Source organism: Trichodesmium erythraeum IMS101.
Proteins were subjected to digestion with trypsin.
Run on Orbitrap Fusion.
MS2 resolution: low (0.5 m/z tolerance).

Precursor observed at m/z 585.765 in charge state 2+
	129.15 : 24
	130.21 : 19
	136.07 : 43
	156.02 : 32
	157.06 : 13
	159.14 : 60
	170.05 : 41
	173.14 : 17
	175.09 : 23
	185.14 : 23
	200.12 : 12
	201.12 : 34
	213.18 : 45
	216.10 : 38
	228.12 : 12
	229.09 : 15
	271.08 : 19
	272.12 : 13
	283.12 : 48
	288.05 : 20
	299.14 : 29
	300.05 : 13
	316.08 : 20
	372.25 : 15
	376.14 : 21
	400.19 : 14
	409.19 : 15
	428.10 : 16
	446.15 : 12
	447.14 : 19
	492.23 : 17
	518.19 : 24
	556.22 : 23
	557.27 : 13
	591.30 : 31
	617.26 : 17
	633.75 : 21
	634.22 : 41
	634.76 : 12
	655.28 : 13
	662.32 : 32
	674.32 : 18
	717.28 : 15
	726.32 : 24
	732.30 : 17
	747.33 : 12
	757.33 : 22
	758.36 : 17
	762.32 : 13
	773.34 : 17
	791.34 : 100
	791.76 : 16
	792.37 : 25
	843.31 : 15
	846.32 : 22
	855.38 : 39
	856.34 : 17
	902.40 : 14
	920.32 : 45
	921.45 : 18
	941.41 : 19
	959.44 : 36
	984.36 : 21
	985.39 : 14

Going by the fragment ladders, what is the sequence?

Precursor m/z = 585.765, charge = 2+, neutral mass = 1169.515 Da.

With water plus a proton (19.018) as the starting point, the y ladder from the C-terminus reads:
y1 175.09: +156.07 = R
y3 409.19: +234.10 = a gap, perhaps A + Y, or F + S, or H + P, or M(+15.99) + S
y4 556.22: +147.03 = a mass that would fit F, or M(+15.99)
y5 655.28: +99.06 = V
y6 726.32: +71.04 = A
y7 855.38: +129.06 = E
y8 984.36: +128.98 = E
Between the last y ion and the whole peptide (MH+): 186.16 = W

b ions in order from the N-terminus, measured from a proton (1.007):
b2 316.08: +315.07 = a gap, perhaps E + W
b(n) 762.32: +446.24 = residues left unassigned
Last b -> MH+ - H2O (whole peptide): 390.19 = residues left unassigned

Combined: WEEAV[147.03][234.10]R. These steps give only the mass of each gap.

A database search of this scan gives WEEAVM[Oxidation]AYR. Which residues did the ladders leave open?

147.03: M[Oxidation], 147.035 by calculation
234.10: AY, 234.100 by calculation
Calculated mass 1169.518 Da; observed 1169.515 Da.

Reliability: high
Interpreted peaks:
- y1, 175.09
- y3, 409.19
- y4, 556.22
- y5, 655.28
- y6, 726.32
- y7, 855.38
- y8, 984.36
- b2, 316.08
- b6, 762.32
- a2, 288.05
- imm(Y), 136.07
- y7 iso1, 856.34
- y8 iso1, 985.39